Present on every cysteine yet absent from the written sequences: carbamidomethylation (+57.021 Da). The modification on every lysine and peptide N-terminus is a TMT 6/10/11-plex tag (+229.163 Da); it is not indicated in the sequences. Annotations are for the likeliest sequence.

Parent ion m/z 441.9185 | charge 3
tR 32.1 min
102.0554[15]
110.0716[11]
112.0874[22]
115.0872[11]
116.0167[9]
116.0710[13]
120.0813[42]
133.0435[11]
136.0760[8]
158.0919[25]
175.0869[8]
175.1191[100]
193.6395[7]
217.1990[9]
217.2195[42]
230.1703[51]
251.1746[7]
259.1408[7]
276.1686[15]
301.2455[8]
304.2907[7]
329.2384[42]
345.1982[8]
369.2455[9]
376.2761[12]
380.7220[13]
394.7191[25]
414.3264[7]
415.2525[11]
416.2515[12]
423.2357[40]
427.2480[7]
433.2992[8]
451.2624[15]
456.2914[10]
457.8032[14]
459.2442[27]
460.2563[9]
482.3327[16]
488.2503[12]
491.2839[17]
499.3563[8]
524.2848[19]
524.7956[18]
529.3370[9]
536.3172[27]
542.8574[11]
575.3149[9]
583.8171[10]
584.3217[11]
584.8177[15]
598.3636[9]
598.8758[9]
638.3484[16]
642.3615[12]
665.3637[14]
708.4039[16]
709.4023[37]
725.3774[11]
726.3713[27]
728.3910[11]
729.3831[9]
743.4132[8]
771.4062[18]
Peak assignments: 175.1191 is y1+ | 276.1686 is y2+ | 423.2357 is y3+ | 536.3172 is y4+ | 665.3637 is y5+ | 193.6395 is b1++ | 499.3563 is b2+ | 394.7191 is b4++ | 451.2624 is b5++ | 524.7956 is b6++ | 575.3149 is b7++ | 158.0919 is y1-NH3+ | 259.1408 is y2-NH3+ | 482.3327 is b2-NH3+ | 642.3615 is b3-NH3+ | 771.4062 is b4-NH3+ | 102.0554 is imm(E) | 112.0874 is imm(R-NH3) | 120.0813 is imm(F) | 133.0435 is imm(C(cam)) | 230.1703 is cleaved tag
Best match: RLCEIFTR (0.99)
Mods: only the fixed ones | Theoretical neutral mass: 1322.7332 Da | Precursor error: +0.4 ppm | Matched intensity: 46% | Bonds covered: 7 of 7 | Measured neutral mass: 1322.734 Da | Order taken from the database: none

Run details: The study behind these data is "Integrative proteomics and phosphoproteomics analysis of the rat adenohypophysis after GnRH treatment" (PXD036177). Sampled organism(s): Rattus norvegicus. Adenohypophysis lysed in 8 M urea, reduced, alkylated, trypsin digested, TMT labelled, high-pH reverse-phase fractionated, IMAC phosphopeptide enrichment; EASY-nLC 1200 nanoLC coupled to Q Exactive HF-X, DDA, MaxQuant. Sample details: material: adenohypophysis; multiplexed conditions: negative control and GnRH (gonadorelin) treated. Digested with trypsin. These are HCD spectra.